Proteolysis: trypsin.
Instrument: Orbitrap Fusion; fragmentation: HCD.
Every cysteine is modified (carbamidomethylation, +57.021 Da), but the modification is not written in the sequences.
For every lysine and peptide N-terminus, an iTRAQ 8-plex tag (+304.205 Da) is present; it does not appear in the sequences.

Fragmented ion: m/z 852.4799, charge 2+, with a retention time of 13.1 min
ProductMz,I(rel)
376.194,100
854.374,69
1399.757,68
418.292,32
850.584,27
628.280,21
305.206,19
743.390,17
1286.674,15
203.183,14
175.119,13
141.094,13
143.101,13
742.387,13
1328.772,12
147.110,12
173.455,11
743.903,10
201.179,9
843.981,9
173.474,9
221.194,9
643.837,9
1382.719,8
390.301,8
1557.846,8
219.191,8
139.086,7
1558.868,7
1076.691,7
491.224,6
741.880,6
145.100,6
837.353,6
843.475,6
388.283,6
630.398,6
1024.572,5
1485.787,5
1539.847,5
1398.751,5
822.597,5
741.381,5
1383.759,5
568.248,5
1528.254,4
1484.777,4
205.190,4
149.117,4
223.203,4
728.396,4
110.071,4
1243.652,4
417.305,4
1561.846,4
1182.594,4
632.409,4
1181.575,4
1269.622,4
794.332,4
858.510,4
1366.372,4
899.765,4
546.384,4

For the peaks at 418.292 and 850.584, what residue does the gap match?
Observed difference: 432.292. Matching residue: lysine (K) with an iTRAQ 8-plex tag. Residue mass: 432.300.

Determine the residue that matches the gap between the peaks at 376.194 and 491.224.
A gap of 115.030 fits aspartate (D), residue mass 115.027.

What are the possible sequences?
LKPEHDGGSR
Certainty: very high
Other candidates: nothing close

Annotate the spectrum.
imm H at 110.071, y1+ at 175.119, y4+ at 376.194, a1+ at 390.301, b1+ at 418.292, y5+ at 491.224, y6+ at 628.280, y9++ at 643.837, a2+ at 822.597, y8-NH3+ at 837.353, p-H2O++ at 843.475, p-NH3++ at 843.981, b2+ at 850.584, y8+ at 854.374, b4+ at 1076.691, y9+ at 1286.674, b6+ at 1328.772

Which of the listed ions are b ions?
b1, b2, b4 and b6.